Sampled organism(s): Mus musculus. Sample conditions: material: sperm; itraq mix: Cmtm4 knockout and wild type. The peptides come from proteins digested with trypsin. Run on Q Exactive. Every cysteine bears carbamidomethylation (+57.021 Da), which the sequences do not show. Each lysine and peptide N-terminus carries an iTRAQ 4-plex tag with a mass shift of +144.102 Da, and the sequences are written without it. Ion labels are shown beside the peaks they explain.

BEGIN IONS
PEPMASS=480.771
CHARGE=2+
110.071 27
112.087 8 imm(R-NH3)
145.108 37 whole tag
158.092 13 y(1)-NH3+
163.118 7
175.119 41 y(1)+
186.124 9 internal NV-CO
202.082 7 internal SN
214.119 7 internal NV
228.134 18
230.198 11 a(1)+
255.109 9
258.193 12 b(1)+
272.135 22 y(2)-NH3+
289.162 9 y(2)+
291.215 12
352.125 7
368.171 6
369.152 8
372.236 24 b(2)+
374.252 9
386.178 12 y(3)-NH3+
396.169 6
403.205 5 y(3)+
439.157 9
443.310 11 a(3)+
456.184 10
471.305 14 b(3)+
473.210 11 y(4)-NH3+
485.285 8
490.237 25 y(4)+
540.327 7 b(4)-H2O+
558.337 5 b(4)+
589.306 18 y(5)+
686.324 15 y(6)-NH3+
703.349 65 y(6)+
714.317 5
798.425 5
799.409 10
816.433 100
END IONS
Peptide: LNVSNNR 40%; or LNSVNNR 35%
These differ by one swap of neighbours.